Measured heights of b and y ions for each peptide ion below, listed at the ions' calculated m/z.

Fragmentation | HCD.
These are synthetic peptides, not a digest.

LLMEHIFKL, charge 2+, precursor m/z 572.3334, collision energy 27
```text
132.102|10 (y1+)
227.175|45 (b2+)
260.197|17 (y2+)
358.216|3 (b3+)
407.265|12 (y3+)
459.249|31 (y7++)
487.258|2 (b4+)
506.786|11 (b8++)
515.791|37 (y8++)
520.349|5 (y4+)
624.317|16 (b5+)
657.408|15 (y5+)
737.401|22 (b6+)
884.470|29 (b7+)
917.491|100 (y7+)
1012.565|5 (b8+)
1030.575|23 (y8+)
```

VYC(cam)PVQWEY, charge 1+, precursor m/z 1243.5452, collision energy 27
```text
263.139|11 (b2+)
423.170|71 (b3+)
520.222|17 (b4+)
619.291|24 (b5+)
625.262|19 (y4+)
747.349|49 (b6+)
821.383|100 (y6+)
933.429|46 (b7+)
981.413|41 (y7+)
1062.471|26 (b8+)
```

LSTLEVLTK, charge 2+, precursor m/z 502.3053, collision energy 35
```text
147.113|67 (y1+)
201.123|79 (b2+)
248.160|42 (y2+)
302.171|3 (b3+)
351.723|13 (y6++)
361.245|49 (y3+)
402.247|5 (y7++)
415.255|6 (b4+)
460.313|45 (y4+)
544.298|8 (b5+)
589.356|93 (y5+)
643.366|8 (b6+)
702.440|67 (y6+)
803.487|97 (y7+)
890.519|100 (y8+)
```

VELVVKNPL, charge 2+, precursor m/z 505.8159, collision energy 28
```text
132.102|4 (y1+)
229.118|100 (b2+)
229.155|27 (y2+)
335.218|2 (y6++)
342.202|44 (b3+)
343.198|21 (y3+)
391.760|5 (y7++)
441.271|25 (b4+)
456.282|1 (y8++)
471.293|26 (y4+)
540.339|3 (b5+)
570.361|51 (y5+)
668.434|2 (b6+)
669.429|31 (y6+)
782.513|52 (y7+)
911.556|6 (y8+)
```

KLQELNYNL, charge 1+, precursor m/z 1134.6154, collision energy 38
```text
242.186|36 (b2+)
370.245|100 (b3+)
499.287|58 (b4+)
612.372|40 (b5+)
726.414|26 (b6+)
```

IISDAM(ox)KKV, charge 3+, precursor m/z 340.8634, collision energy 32
```text
118.086|26 (y1+)
227.175|17 (b2+)
246.181|71 (y2+)
261.159|5 (y4++)
296.678|43 (y5++)
354.191|21 (y6++)
374.276|70 (y3+)
397.707|58 (y7++)
454.250|8 (y8++)
521.312|32 (y4+)
592.349|64 (y5+)
707.376|43 (y6+)
794.408|100 (y7+)
```

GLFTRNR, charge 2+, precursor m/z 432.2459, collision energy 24
```text
171.113|85 (b2+)
175.119|100 (y1+)
273.659|9 (y4++)
289.162|22 (y2+)
318.181|10 (b3+)
347.193|47 (y5++)
419.229|11 (b4+)
546.311|10 (y4+)
575.330|16 (b5+)
689.373|51 (b6+)
693.379|22 (y5+)
```

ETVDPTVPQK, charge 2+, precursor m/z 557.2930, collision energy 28
```text
147.113|4 (y1+)
231.098|17 (b2+)
275.171|2 (y2+)
330.166|1 (b3+)
335.200|34 (y6++)
372.224|99 (y3+)
392.714|7 (y7++)
442.248|1 (y8++)
445.193|6 (b4+)
471.293|8 (y4+)
572.340|7 (y5+)
643.293|1 (b6+)
669.393|100 (y6+)
742.362|4 (b7+)
784.420|47 (y7+)
883.488|22 (y8+)
984.536|1 (y9+)
```